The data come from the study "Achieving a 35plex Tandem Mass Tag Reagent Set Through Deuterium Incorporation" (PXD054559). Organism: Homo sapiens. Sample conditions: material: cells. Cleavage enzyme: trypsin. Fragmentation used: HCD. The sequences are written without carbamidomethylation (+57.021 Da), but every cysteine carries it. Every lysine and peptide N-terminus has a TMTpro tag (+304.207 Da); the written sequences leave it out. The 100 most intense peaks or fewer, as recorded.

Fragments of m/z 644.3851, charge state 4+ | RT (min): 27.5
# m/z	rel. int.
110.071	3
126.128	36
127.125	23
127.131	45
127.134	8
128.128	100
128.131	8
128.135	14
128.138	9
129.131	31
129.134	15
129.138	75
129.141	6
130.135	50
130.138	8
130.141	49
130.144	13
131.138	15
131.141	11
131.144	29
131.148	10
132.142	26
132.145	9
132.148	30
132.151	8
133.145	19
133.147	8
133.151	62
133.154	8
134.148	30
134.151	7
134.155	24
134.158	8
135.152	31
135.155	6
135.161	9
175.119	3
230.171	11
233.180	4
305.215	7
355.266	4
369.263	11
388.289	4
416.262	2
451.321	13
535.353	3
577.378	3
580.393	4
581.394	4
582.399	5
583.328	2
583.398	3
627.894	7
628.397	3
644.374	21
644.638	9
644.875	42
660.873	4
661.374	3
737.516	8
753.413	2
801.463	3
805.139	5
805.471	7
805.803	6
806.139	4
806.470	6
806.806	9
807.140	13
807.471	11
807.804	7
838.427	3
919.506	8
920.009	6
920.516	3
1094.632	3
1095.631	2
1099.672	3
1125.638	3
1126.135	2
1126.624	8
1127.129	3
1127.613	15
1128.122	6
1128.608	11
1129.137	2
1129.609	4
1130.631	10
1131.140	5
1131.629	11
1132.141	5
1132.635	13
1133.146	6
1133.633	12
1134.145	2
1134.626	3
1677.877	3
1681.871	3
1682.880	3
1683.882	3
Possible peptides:
1. KPNEGADGQWKK, 99%
Modified residues: only the fixed ones; Calculated monoisotopic mass: 2573.5072 Da; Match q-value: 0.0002; Protein match: SERPINE1 mRNA-binding protein 1 (SERBP1, Q8NC51); Protein positions: 310-321; Species: Homo sapiens; Observed mass: 2573.511 Da; Stretches of unproven order: P2-D7, G8-Q9, W10-K11
Peaks accounted for: 126.128 [reporter]; 127.125 [reporter]; 127.131 [reporter]; 127.134 [reporter]; 128.128 [reporter]; 128.131 [reporter]; 128.135 [reporter]; 128.138 [reporter]; 129.131 [reporter]; 129.134 [reporter]; 129.138 [reporter]; 129.141 [reporter]; 130.135 [reporter]; 130.138 [reporter]; 130.141 [reporter]; 130.144 [reporter]; 131.138 [reporter]; 131.141 [reporter]; 131.144 [reporter]; 131.148 [reporter]; 132.142 [reporter]; 132.145 [reporter]; 132.148 [reporter]; 132.151 [reporter]; 133.145 [reporter]; 133.147 [reporter]; 133.151 [reporter]; 133.154 [reporter]; 134.148 [reporter]; 134.151 [reporter]; 134.155 [reporter]; 134.158 [reporter]; 135.152 [reporter]; 135.155 [reporter]; 135.161 [reporter]; 305.215 [cleaved tag]; 369.263 [b1²⁺]; 451.321 [y1]; 535.353 [y3²⁺]; 627.894 [y5²⁺]; 628.397 [y5²⁺ 13C]; 660.873 [b7²⁺]; 661.374 [b7²⁺ 13C]; 737.516 [b1]; 753.413 [b9²⁺]; 919.506 [y11²⁺]; 920.009 [y11²⁺ 13C]; 920.516 [y11²⁺ 13C2]